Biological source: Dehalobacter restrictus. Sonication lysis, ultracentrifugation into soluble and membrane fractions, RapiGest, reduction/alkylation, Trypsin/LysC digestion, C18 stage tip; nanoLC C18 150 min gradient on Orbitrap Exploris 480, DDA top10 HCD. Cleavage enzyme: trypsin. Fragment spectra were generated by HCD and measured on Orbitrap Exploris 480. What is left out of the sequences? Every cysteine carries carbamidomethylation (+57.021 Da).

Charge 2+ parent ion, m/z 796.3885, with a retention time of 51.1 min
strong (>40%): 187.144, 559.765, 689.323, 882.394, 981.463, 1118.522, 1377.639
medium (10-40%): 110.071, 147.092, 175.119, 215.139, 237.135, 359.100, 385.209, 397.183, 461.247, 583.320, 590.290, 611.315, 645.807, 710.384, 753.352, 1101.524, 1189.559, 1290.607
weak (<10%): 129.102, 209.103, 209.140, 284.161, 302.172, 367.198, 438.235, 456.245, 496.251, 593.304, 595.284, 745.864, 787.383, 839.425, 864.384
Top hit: TISTAHVEYETANR, probability 99%
Mods: none
Calculated monoisotopic mass: 1590.7638 Da
Mass error: -0.8 ppm
Intensity explained: 91%
Backbone bonds with an ion: 11 of 13
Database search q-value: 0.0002
Protein: Elongation factor Tu (tuf, A0A857DGL7)
Residues whose order the peaks leave open: T11-N13
Interpreted peaks: immonium H at 110.07, y1+ at 175.12, a2+ at 187.14, AH internal at 209.10, HV-CO internal at 209.14, b2+ at 215.14, HV internal at 237.14, b3-H2O+ at 284.16, b3+ at 302.17, b4-H2O+ at 385.21, STAH internal at 397.18, b5-H2O+ at 456.25, y4+ at 461.25, y9++ at 559.77, a6+ at 583.32, y5+ at 590.29, b6-H2O+ at 593.30, y10++ at 595.28, b6+ at 611.32, y11++ at 645.81, y12++ at 689.32, b7+ at 710.38, y13++ at 745.86, y6+ at 753.35, precursor-H2O++ at 787.38, b8+ at 839.43, y7-H2O+ at 864.38, y7+ at 882.39, y8+ at 981.46, y9+ at 1118.52, y10+ at 1189.56, y11+ at 1290.61, y12+ at 1377.64